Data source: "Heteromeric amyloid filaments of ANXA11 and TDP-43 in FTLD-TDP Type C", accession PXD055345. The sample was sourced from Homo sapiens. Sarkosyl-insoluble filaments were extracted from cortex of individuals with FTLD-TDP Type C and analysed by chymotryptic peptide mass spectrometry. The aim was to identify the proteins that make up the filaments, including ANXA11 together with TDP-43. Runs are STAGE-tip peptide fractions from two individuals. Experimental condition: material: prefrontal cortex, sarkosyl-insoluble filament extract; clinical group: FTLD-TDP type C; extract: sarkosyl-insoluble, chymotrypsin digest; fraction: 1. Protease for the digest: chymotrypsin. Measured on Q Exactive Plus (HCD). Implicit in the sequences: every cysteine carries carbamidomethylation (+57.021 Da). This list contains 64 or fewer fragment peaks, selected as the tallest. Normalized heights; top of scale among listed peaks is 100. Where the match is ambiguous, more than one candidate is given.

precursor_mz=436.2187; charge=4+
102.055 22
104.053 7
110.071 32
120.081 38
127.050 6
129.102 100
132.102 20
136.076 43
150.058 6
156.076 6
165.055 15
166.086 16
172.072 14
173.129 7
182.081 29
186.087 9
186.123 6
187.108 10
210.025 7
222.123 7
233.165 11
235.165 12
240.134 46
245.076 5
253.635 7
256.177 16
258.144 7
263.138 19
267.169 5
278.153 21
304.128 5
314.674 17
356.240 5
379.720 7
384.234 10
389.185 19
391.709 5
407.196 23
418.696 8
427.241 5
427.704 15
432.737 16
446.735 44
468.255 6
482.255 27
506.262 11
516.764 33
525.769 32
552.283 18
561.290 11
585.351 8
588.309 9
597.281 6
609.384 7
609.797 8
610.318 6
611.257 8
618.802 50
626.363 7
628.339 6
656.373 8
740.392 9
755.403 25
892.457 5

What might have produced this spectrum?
{"IRNIEEHASADVEKM": "near certain, 99%"}

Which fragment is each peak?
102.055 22 imm. E
104.053 7 imm. M
110.071 32 imm. H
120.081 38 ?
127.050 6 ?
129.102 100 ?
132.102 20 ?
136.076 43 ?
150.058 6 y1
156.076 6 ?
165.055 15 ?
166.086 16 ?
172.072 14 ?
173.129 7 ?
182.081 29 ?
186.087 9 ?
186.123 6 ?
187.108 10 ?
210.025 7 ?
222.123 7 ?
233.165 11 ?
235.165 12 ?
240.134 46 ?
245.076 5 ?
253.635 7 y4^2
256.177 16 ?
258.144 7 ?
263.138 19 ?
267.169 5 ?
278.153 21 y2
304.128 5 ?
314.674 17 ?
356.240 5 a3
379.720 7 ?
384.234 10 b3
389.185 19 y3-18
391.709 5 ?
407.196 23 y3
418.696 8 ?
427.241 5 ?
427.704 15 ?
432.737 16 ?
446.735 44 b7^2
468.255 6 ?
482.255 27 b8^2
506.262 11 y4
516.764 33 b9-18^2
525.769 32 b9^2
552.283 18 b10-18^2
561.290 11 b10^2
585.351 8 ?
588.309 9 ?
597.281 6 ?
609.384 7 ?
609.797 8 b11-18^2
610.318 6 ?
611.257 8 ?
618.802 50 b11^2
626.363 7 b5
628.339 6 ?
656.373 8 ?
740.392 9 ?
755.403 25 b6
892.457 5 b7

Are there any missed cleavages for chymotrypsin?
Zero.

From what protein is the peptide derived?
Ras-related protein Rab-8A (RAB8A, P61006), residues 103 to 117.